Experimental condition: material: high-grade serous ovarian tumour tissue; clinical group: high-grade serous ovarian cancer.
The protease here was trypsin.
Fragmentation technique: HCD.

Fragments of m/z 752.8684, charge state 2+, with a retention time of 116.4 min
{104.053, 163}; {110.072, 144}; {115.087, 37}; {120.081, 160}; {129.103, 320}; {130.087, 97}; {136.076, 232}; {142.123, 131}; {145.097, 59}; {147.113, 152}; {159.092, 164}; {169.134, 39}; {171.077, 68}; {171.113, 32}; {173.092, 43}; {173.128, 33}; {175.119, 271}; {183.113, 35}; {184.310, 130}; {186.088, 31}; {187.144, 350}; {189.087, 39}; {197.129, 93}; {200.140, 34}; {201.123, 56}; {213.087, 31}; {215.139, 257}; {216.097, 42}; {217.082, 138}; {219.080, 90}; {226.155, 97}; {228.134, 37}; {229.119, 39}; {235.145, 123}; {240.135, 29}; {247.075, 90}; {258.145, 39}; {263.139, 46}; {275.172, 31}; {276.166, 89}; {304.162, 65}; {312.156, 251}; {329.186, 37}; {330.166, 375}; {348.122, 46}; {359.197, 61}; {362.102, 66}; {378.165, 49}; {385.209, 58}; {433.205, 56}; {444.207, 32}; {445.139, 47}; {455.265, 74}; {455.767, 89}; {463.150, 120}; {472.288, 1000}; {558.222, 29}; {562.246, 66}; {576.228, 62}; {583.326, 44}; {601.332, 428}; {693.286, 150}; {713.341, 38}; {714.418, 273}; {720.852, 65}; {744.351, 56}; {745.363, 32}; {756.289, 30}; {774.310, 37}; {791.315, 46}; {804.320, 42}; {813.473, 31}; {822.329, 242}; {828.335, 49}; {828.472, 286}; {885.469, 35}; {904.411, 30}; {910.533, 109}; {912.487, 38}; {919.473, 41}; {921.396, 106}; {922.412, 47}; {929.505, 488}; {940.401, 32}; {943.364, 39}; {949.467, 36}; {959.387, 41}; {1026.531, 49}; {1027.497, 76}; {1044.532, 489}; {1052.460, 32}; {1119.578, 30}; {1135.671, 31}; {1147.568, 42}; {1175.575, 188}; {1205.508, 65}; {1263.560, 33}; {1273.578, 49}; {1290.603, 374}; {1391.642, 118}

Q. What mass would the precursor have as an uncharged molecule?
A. 1503.722 Da, found by subtracting 1.00728 from the m/z and multiplying the difference by 2.

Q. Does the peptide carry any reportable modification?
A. No modifications to list.

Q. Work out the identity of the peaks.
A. [(472.288, "y4"), (1044.532, "y9"), (929.505, "y8"), (601.332, "y5"), (330.166, "b3"), (1290.603, "y11"), (187.144, "a2"), (714.418, "y6"), (175.119, "y1"), (215.139, "b2"), (312.156, "b3-H2O"), (1175.575, "y10"), (104.053, "immonium M"), (217.082, "internal TD"), (463.150, "internal TDMD"), (1391.642, "y12"), (197.129, "b2-H2O"), (219.080, "internal DM-CO"), (247.075, "internal DM"), (276.166, "y2"), (1027.497, "y9-NH3"), (455.265, "y4-NH3"), (362.102, "internal DMD"), (576.228, "b5"), (201.123, "internal VT"), (744.351, "prec-NH3++"), (1273.578, "y11-NH3"), (1026.531, "y9-H2O"), (348.122, "internal TDM"), (583.326, "y5-H2O"), (216.097, "internal TN"), (189.087, "internal TD-CO"), (912.487, "y8-NH3"), (228.134, "internal NL"), (183.113, "internal VT-H2O"), (200.140, "internal NL-CO"), (173.128, "internal VT-CO"), (444.207, "internal DTNL"), (904.411, "b8"), (558.222, "b5-H2O")]

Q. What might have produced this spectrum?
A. ITDMDTNLEPVTR
Posterior probability: 99%